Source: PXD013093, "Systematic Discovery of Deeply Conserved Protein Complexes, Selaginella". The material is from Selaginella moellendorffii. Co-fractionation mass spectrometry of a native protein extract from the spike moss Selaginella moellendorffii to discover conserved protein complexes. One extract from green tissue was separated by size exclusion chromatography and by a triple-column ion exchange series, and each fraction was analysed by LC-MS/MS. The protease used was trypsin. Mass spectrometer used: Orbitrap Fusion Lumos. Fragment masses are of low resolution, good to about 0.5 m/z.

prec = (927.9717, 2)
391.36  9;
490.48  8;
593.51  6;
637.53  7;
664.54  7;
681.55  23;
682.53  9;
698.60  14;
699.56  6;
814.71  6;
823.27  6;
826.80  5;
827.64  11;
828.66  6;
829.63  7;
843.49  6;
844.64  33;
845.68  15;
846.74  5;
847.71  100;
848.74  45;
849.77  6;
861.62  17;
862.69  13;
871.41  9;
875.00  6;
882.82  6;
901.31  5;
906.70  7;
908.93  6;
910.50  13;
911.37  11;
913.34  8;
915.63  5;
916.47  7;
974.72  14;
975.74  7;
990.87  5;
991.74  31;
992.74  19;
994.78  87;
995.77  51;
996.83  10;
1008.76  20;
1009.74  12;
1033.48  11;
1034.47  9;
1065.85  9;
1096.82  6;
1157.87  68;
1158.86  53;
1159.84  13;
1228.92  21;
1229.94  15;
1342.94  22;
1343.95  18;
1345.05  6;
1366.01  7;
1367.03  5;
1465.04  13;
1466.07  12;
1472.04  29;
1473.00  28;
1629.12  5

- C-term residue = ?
  Arginine (R).

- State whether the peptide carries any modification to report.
  None.

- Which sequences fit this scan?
  NLGVENAYFPLFVSER
Probability correct: 0.99

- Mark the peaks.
  y3 = 391.36 | y4 = 490.48 | y5 = 637.53 | b7-NH3 = 681.55 | b7-NH3 isotope = 682.53 | b7 = 698.60 | b7 isotope = 699.56 | y14^2 = 814.71 | y7-H2O = 829.63 | b8-NH3 = 844.64 | b8-NH3 isotope = 845.68 | y7 = 847.71 | y7 isotope = 848.74 | b8 = 861.62 | y15^2 = 871.41 | b9-NH3 = 991.74 | b9-NH3 isotope = 992.74 | y8 = 994.78 | y8 isotope = 995.77 | b9 = 1008.76 | b9 isotope = 1009.74 | y9 = 1157.87 | y9 isotope = 1158.86 | y10 = 1228.92 | y10 isotope = 1229.94 | y11 = 1342.94 | y11 isotope = 1343.95 | b12 = 1366.01 | b12 isotope = 1367.03 | b13 = 1465.04 | b13 isotope = 1466.07 | y12 = 1472.04 | y12 isotope = 1473.00